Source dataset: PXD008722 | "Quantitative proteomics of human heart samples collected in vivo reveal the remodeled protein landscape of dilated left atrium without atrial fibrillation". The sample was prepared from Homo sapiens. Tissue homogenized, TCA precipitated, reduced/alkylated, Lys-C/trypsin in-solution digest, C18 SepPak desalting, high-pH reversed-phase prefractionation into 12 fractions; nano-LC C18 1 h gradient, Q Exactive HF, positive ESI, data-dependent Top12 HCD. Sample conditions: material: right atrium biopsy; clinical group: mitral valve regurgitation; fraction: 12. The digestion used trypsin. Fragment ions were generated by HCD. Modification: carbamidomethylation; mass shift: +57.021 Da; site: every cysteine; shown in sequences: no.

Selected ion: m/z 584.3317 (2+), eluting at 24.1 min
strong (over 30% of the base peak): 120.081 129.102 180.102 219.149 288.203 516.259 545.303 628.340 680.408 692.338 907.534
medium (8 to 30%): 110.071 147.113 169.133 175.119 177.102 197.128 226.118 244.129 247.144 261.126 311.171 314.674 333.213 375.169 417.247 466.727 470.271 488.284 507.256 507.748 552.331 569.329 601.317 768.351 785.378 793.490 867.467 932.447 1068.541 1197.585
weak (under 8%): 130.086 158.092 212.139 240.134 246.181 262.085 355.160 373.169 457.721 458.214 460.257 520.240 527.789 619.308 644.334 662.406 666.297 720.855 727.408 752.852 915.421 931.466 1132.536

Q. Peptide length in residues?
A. Number of residues: 10.

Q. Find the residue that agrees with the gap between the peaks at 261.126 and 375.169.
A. The two peaks differ by 114.043; this matches asparagine (N), residue mass 114.043.

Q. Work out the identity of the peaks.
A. 147.113 [y1 +K], 246.181 [y2 +V], 333.213 [y3 +S], 470.271 [y4 +H], 680.408 [y6 +PL], 793.490 [y7 +L], 907.534 [y8 +N], 527.789 [y9(2+) +M(+15.99)], 261.126 [b2 +LM(+15.99)], 375.169 [b3 +N], 129.102 [y1-H2O], 130.086 [y1-NH3], 197.128 [b2-CH4SO], 311.171 [b3-CH4SO], 552.331 [precursor-CH4SO(2+)], 110.071 [imm. H]

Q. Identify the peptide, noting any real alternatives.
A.
  LM(+15.99)NLPLHSVK [99%]

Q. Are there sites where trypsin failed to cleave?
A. None were missed.

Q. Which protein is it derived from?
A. Protein Niban 1 (NIBAN1, Q9BZQ8), residues 396 to 405.

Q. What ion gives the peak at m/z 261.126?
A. Ion b2 is the peak at m/z 261.126: the first 2 residues (LM), charge 1+.